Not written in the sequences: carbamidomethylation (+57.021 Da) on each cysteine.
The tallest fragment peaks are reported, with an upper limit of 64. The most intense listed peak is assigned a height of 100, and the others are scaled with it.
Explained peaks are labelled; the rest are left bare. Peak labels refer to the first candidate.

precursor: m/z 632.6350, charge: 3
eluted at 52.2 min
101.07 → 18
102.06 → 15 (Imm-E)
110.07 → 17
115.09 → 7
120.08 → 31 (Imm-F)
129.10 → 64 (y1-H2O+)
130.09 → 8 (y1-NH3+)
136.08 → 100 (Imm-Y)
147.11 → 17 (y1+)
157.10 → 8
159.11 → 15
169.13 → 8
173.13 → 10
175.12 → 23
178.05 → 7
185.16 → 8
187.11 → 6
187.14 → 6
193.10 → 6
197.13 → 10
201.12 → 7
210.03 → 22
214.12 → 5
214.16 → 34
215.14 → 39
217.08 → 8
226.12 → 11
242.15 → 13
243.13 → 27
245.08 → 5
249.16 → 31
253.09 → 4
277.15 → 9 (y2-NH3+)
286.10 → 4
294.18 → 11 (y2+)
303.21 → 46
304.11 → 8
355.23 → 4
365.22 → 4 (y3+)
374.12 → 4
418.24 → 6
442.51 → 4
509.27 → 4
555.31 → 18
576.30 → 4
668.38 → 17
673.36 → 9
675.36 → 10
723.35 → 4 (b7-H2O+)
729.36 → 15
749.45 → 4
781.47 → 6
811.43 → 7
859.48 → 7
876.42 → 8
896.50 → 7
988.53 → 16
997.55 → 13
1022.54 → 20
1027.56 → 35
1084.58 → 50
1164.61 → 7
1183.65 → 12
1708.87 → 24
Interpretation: KYGGSFTISNSMEEAFK
Match probability: 0.60
Precursor neutral mass: 1894.883 Da

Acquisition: Conditions of this sample: material: cell pellet. Enzymatic digestion was performed using trypsin. Which instrument? Q Exactive.